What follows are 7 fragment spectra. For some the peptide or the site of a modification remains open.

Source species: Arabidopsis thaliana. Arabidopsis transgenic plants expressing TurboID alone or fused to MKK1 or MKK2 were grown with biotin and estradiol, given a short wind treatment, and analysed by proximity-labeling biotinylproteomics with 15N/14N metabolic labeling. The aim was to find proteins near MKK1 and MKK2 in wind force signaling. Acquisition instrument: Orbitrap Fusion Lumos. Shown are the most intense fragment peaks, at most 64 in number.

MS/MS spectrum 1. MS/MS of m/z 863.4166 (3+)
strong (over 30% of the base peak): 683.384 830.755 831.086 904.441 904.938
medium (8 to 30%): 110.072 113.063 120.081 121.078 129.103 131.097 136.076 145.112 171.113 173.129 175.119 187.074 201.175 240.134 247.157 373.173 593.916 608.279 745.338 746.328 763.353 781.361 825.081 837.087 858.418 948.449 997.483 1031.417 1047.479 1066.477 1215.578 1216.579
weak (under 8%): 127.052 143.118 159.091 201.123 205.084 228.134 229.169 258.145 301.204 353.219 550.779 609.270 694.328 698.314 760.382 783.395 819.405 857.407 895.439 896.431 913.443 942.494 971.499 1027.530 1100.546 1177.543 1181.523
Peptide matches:
#1 RSS[Phospho]LGLSPPGNNLDELLHGNFDR (confidence 45%)
#2 RS[Phospho]SLGLSPPGNNLDELLHGNFDR (confidence 45%)
#3 RSSLGLS[Phospho]PPGNNLDELLHGNFDR (confidence 5%)
The fragments leave the site open.
Source protein: RAF-like serine/threonine-protein kinase 24 (RAF24, O64768); Position in protein: 311-333
Fragment assignments, taking the likeliest candidate:
* 831.086 = precursor-H3PO4+++ M+1
* 904.938 = y16++ M+1
* 830.755 = precursor-H3PO4+++
* 683.384 = b7-H3PO4+
* 904.441 = y16++
* 745.338 = y6+
* 608.279 = y5+
* 763.353 = b7-H2O+
* 858.418 = y7+
* 781.361 = b7+
* 373.173 = y6++
* 175.119 = y1+
* 173.129 = int(LS-CO)
* 1216.579 = y22++
* 240.134 = int(GLS-H2O)
* 120.081 = immonium F
* 110.072 = immonium H
* 1215.578 = y10+
* 171.113 = int(LG)
* 550.779 = y9++
* 228.134 = int(NL)
* 694.328 = b6+
* 857.407 = precursor-H2O+++
* 760.382 = b15-H3PO4++
* 913.443 = b17-H2O++
* 1100.546 = y9+
* 258.145 = int(GLS)
* 971.499 = y8+
* 201.123 = int(LS)
* 1027.530 = b20-H3PO4++
* 143.118 = int(LG-CO)
* 895.439 = y16-H2O++

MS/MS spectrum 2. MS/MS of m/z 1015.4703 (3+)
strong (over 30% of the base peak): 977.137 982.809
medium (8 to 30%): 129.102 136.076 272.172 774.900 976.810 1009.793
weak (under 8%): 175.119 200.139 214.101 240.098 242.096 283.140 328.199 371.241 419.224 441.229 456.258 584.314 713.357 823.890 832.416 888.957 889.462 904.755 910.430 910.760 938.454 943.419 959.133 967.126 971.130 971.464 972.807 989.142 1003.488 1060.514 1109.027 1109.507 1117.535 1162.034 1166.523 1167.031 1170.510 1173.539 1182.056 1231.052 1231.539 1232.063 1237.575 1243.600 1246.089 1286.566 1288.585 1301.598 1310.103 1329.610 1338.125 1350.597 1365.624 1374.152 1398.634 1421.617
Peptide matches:
#1 AKQQQENNNDLDSFFNSVSRPSS[Phospho]VPR (confidence 45%)
#2 AKQQQENNNDLDSFFNSVSRPS[Phospho]SVPR (confidence 20%)
#3 AKQQQENNNDLDSFFNSVS[Phospho]RPSSVPR (confidence 10%)
#4 AKQQQENNNDLDS[Phospho]FFNSVSRPSSVPR (confidence 10%)
The fragments leave the site open.
Source protein: Auxilin-related protein 2 (At4g12770, Q0WQ57); Position in protein: 655-680
Fragment assignments, taking the likeliest candidate:
* 982.809 = precursor-H3PO4+++
* 272.172 = y2+
* 1009.793 = precursor-NH3+++
* 774.900 = y14-H3PO4++
* 200.139 = b2+
* 1182.056 = y21-H3PO4++
* 1117.535 = y20-H3PO4++
* 328.199 = b3+
* 889.462 = y16-H3PO4++ M+1
* 1246.089 = y22-H3PO4++
* 1003.488 = y18-H3PO4++
* 1310.103 = y23-H3PO4++
* 1338.125 = b24-H3PO4++
* 823.890 = y14++
* 1060.514 = y19-H3PO4++
* 1167.031 = y20++ M+1
* 371.241 = y3+
* 888.957 = y16-H3PO4++
* 1398.634 = b12+
* 1162.034 = b20++
* 1109.507 = y19++
* 584.314 = b5+
* 1350.597 = y23-NH3++
* 1374.152 = y24-H3PO4++
* 1288.585 = b23-H3PO4++
* 1286.566 = y22-NH3++
* 1170.510 = b10+
* 1231.539 = y21++ M+1
* 1231.052 = y21++
* 175.119 = y1+
* 456.258 = b4+
* 832.416 = y15-H3PO4++
* 713.357 = b6+
* 1166.523 = y20++

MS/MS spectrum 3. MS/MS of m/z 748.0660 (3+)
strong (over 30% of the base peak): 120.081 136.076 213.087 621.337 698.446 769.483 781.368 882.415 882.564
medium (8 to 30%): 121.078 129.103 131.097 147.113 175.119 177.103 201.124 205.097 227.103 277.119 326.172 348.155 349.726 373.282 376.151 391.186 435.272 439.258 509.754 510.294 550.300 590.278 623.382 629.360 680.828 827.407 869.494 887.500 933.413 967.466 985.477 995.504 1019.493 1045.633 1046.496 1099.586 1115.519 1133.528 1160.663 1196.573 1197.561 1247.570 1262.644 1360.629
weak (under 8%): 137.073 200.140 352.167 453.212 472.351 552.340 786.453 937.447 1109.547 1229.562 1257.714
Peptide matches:
#1 KLAFS[Phospho]TVGTPDYIAPEVLLK (confidence 75%)
#2 KLAFST[Phospho]VGTPDYIAPEVLLK (confidence 25%)
The fragments leave the site open.
Fragment assignments, taking the likeliest candidate:
* 769.483 = y7+
* 698.446 = y6+
* 136.076 = immonium Y
* 120.081 = immonium F
* 213.087 = int(PD)
* 882.564 = y8+
* 1197.561 = b11+
* 550.300 = b11-H3PO4++
* 376.151 = int(PDY)
* 887.500 = b9-H3PO4+
* 985.477 = b9+
* 967.466 = b9-H2O+
* 129.103 = y1-H2O+
* 349.726 = y6++
* 1360.629 = b12+
* 629.360 = y11++
* 1045.633 = y9+
* 326.172 = int(PEV)
* 439.258 = int(PEVL)
* 1099.586 = b11-H3PO4+
* 590.278 = b11-H2O++
* 201.124 = int(TV)
* 147.113 = y1+
* 827.407 = b7+
* 1160.663 = y10+
* 227.103 = int(PE)
* 373.282 = y3+
* 1262.644 = b12-H3PO4+
* 472.351 = y4+
* 1257.714 = y11+
* 552.340 = int(PEVLL)
* 786.453 = b8-H3PO4+

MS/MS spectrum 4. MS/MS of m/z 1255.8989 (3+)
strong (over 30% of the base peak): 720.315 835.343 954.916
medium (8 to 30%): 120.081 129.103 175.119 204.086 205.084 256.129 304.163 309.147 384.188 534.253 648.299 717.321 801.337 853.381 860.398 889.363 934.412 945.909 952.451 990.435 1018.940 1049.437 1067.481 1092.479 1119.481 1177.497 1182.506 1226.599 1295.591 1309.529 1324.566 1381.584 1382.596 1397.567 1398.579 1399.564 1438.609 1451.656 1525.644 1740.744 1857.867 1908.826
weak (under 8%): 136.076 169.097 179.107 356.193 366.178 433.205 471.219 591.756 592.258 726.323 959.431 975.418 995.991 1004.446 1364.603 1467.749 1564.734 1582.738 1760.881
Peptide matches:
#1 KASS[Phospho]ATNIVDDLSSIFGAPASQSGGFQDVDGETEER (confidence 40%)
#2 KAS[Phospho]SATNIVDDLSSIFGAPASQSGGFQDVDGETEER (confidence 35%)
#3 KASSAT[Phospho]NIVDDLSSIFGAPASQSGGFQDVDGETEER (confidence 20%)
The fragments leave the site open.
Source protein: Auxilin-related protein 2 (At4g12770, Q0WQ57); Position in protein: 718-753
Fragment assignments, taking the likeliest candidate:
* 954.916 = y18++
* 835.343 = y7+
* 720.315 = y6+
* 1525.644 = y14+
* 1049.437 = y9+
* 1438.609 = y13+
* 934.412 = y8+
* 1908.826 = y18+
* 534.253 = y4+
* 1177.497 = y10+
* 853.381 = b8+
* 945.909 = y18-H2O++
* 952.451 = b9+
* 1092.479 = y21++
* 1182.506 = b11+
* 1382.596 = y12+ M+1
* 648.299 = b12++
* 175.119 = y1+
* 304.163 = y2+
* 1381.584 = y12+
* 990.435 = y19++
* 384.188 = int(PASQ)
* 1740.744 = y16+
* 1857.867 = b18+
* 1018.940 = y20++
* 1067.481 = b10+
* 1324.566 = y11+
* 1295.591 = b12+
* 120.081 = immonium F
* 256.129 = int(PAS)
* 471.219 = int(PASQS)
* 592.258 = b11++ M+1
* 1364.603 = b13-H2O+
* 433.205 = y3+
* 169.097 = int(AP)
* 591.756 = b11++
* 1564.734 = b15-H2O+
* 726.323 = b14-H2O++
* 1582.738 = b15+
* 356.193 = b4-H3PO4+

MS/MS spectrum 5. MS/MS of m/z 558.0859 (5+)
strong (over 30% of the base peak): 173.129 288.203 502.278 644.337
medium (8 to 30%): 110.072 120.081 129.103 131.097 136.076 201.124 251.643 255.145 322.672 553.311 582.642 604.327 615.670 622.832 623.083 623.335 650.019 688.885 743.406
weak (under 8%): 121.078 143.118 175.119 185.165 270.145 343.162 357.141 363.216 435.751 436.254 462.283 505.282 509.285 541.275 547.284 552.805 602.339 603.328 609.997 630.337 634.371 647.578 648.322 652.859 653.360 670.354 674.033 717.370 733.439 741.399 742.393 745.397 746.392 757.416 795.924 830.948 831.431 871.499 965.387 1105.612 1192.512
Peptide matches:
#1 SLS[Phospho]GKGSAATSVFHSALPHKVPSGDLR (confidence 40%)
#2 SLSGKGS[Phospho]AATSVFHSALPHKVPSGDLR (confidence 35%)
#3 SLSGKGSAATS[Phospho]VFHSALPHKVPSGDLR (confidence 10%)
#4 SLSGKGSAAT[Phospho]SVFHSALPHKVPSGDLR (confidence 5%)
The fragments leave the site open.
Fragment assignments, taking the likeliest candidate:
* 644.337 = y6+
* 173.129 = a2+
* 288.203 = y2+
* 743.406 = y7+
* 110.072 = immonium H
* 201.124 = b2+
* 322.672 = y6++
* 120.081 = immonium F
* 688.885 = y13++
* 650.019 = y18+++
* 553.311 = y10++
* 757.416 = y14++
* 871.499 = y8+
* 547.284 = y5+
* 830.948 = y15++
* 670.354 = b8-H3PO4+
* 357.141 = int(PSGD)
* 175.119 = y1+
* 436.254 = y8++
* 505.282 = y14+++
* 462.283 = int(PHKV)
* 270.145 = b3-H3PO4+
* 745.397 = y22+++
* 363.216 = int(PHK)
* 1105.612 = y10+

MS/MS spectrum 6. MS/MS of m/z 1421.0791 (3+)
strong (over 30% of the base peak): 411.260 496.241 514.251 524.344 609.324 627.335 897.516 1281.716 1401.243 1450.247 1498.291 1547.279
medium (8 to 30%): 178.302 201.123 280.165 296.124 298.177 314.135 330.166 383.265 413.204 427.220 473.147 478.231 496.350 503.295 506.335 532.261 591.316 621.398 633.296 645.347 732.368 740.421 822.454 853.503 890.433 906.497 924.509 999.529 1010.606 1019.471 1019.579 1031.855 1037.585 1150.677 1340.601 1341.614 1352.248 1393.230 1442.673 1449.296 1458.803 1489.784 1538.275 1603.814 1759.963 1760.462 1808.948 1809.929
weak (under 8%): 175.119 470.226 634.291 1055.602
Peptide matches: unassigned

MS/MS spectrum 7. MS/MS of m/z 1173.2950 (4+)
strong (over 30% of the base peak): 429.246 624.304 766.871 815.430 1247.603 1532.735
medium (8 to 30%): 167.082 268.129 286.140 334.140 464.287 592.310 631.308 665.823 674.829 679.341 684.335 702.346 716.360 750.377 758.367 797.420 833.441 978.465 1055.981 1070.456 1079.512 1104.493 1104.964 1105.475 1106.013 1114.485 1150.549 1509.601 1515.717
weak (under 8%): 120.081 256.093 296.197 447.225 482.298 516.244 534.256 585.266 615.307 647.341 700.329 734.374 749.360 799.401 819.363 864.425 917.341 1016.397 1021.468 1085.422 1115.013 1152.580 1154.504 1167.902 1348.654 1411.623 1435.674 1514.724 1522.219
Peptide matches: unassigned